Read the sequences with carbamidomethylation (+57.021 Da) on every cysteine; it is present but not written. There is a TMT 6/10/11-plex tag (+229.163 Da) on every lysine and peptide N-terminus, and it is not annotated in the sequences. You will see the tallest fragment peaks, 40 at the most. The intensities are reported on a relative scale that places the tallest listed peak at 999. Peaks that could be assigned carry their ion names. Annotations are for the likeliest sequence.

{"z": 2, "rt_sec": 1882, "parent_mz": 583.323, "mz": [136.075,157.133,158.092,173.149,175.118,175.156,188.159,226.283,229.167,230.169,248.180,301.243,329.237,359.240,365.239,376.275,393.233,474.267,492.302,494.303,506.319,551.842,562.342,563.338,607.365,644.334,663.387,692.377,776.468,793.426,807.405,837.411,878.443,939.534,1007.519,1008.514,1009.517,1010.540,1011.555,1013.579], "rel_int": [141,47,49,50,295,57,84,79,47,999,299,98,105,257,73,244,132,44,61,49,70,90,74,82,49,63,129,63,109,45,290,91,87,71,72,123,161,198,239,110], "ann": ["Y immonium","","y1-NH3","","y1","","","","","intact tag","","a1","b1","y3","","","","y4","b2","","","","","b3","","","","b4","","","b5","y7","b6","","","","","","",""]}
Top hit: VYAEN(deam)AIR
Conf.: 99%
Theoretical neutral mass: 1164.6342 Da | Species: Homo sapiens | Order not fixed by the main ion series: none

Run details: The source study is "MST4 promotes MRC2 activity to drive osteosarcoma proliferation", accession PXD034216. Sample source (organism): Homo sapiens. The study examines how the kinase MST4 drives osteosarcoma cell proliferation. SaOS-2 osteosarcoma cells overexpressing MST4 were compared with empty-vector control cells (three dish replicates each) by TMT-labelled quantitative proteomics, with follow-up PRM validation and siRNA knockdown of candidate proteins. Sample conditions: strain: SaOS-2; material: osteosarcoma cells; tmt mix: MST4 overexpression and empty vector control, three replicates each. The sample was digested using trypsin. Run on Orbitrap Fusion, fragmented with HCD.